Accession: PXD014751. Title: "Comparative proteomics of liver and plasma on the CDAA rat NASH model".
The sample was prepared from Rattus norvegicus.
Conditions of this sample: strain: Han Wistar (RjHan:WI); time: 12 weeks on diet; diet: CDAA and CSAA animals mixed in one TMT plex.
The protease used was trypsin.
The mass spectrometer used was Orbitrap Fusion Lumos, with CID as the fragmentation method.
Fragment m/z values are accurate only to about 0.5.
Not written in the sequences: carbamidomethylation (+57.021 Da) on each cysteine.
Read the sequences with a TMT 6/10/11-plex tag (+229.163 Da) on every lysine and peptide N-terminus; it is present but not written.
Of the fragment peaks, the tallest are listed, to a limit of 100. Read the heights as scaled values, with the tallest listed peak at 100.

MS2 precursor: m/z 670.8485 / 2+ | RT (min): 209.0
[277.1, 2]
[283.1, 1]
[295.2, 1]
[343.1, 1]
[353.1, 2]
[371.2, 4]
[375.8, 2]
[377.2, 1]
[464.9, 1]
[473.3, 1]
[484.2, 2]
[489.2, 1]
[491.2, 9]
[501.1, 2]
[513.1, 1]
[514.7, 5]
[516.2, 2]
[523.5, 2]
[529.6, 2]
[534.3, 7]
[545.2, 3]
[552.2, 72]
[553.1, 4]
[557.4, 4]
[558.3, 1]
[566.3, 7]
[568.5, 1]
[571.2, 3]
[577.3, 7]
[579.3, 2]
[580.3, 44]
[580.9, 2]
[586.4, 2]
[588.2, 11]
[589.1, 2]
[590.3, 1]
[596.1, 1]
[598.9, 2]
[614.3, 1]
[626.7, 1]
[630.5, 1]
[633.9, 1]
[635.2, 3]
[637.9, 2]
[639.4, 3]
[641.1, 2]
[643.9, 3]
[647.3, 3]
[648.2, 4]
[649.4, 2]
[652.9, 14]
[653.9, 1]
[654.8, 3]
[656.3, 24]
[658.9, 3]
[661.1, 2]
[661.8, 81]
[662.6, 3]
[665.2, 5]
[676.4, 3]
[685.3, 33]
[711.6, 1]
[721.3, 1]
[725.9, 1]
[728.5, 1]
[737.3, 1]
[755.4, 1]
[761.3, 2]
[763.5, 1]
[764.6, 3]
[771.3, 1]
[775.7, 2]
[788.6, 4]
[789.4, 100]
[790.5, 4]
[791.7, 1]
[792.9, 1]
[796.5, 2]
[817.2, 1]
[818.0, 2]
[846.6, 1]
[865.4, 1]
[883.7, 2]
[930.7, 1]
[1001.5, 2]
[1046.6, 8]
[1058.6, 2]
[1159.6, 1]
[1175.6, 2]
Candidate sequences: {"FAEVLPDGTY": 0.99}
PTMs: only the fixed ones; Formula: C60[13C]4H94N11[15N]O19; Theoretical neutral mass: 1339.6863 Da; Backbone bonds with an ion: 4 of 9; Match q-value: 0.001; Source protein: Peroxisomal acyl-coenzyme A oxidase 2 (Acox2, P97562); Protein positions: 271-280; Peptide ends: one end was not made by the enzyme; Stretches of unproven order: F1-E3, P6-G8, T9-Y10
Matched peaks: {"534.3": "y5-18", "552.2": "y5", "553.1": "y5 isotope", "577.3": "b3", "647.3": "y6-18", "661.8": "p-18(2+)", "665.2": "y6", "676.4": "b4", "789.4": "b5", "790.5": "b5 isotope", "1058.6": "b8"}